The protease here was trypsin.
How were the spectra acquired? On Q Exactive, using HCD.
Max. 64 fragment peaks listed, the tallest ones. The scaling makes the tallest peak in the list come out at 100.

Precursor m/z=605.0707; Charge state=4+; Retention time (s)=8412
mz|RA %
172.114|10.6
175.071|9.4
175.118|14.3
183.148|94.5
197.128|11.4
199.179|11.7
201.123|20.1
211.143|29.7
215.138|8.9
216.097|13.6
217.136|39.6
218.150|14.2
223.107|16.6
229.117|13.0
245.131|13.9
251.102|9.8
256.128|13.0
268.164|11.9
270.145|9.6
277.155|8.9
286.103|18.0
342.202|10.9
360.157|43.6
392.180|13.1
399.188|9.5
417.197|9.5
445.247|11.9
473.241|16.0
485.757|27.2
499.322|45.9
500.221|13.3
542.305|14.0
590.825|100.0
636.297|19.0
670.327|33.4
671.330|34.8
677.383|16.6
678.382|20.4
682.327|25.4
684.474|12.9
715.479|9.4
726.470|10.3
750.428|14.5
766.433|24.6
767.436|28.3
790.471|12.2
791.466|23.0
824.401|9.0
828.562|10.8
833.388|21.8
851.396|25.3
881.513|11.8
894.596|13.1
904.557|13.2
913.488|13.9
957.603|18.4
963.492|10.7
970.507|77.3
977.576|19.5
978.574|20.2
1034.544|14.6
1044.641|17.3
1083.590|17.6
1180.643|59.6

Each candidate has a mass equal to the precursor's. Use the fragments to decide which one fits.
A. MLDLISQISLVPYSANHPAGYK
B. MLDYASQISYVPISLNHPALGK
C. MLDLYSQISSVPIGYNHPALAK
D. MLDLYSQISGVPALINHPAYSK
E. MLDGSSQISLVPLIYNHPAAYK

Option C, MLDLYSQISSVPIGYNHPALAK. How many b and y ions match? 3 for A, 2 for B, 15 for C, 5 for D and 2 for E.

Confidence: confident
Peak assignments:
  218.150 y2
  499.322 y5
  750.428 y7
  913.488 y8
  970.507 y9
  485.757 y9++
  1083.590 y10
  542.305 y10++
  1180.643 y11
  590.825 y11++
  245.131 b2
  360.157 b3
  473.241 b4
  636.297 b5
  851.396 b7
  201.123 y2-NH3
  833.388 b7-H2O
  217.136 a2
  445.247 a4
  175.071 int SS
  183.148 int PI-CO
  197.128 int VP
  211.143 int PI
  216.097 int SQ
  223.107 int YS-CO
  229.117 int LD
  251.102 int YS
  268.164 int PIG
  277.155 int LY
  342.202 int LDL
  392.180 int DLY
  682.327 int PIGYNH